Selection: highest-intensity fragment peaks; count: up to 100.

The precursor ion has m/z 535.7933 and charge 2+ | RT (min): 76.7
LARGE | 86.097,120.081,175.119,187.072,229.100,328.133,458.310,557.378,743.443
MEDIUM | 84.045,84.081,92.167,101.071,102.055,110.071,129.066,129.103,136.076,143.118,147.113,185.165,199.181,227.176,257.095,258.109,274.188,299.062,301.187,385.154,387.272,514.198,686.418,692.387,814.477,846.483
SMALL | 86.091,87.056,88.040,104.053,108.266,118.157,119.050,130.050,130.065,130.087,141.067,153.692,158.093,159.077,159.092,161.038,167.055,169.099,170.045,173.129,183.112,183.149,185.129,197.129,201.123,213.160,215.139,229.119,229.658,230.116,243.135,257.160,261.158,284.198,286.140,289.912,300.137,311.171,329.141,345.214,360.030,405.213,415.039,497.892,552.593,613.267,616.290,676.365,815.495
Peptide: C[+39.9949]IAGEVAIVR
Reliability: leaning
Competing matches: nothing close
Precursor neutral mass: 1069.572 Da
Peaks accounted for: imm L/I = 86.097; y4 = 458.310; y5 = 557.378; y7 = 743.443; b3 = 328.133; int GE = 187.072; a2 = 229.100; y1 = 175.119; int AGE = 258.109; y2 = 274.188; b4 = 385.154; int AG = 129.066; y3 = 387.272; imm E = 102.055; y6 = 686.418; b5 = 514.198; imm E-H2O = 84.045; int AG-CO = 101.071; y8 = 814.477; b2 = 257.095; int IV-CO = 185.165; int IV = 213.160; int IA = 185.129; int VAI = 284.198; a3 = 300.137; int GEV = 286.140; y2-NH3 = 257.160; int GE-CO = 159.077; y1-NH3 = 158.093; b6 = 613.267; int EV-CO = 201.123; int EV = 229.119

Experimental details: The sample material stems from Mus musculus. Conditions of this sample: material: brain tryptic digest; dose: 100 ng peptide injected. Digest: trypsin. Instrument: Q Exactive; fragmentation: HCD.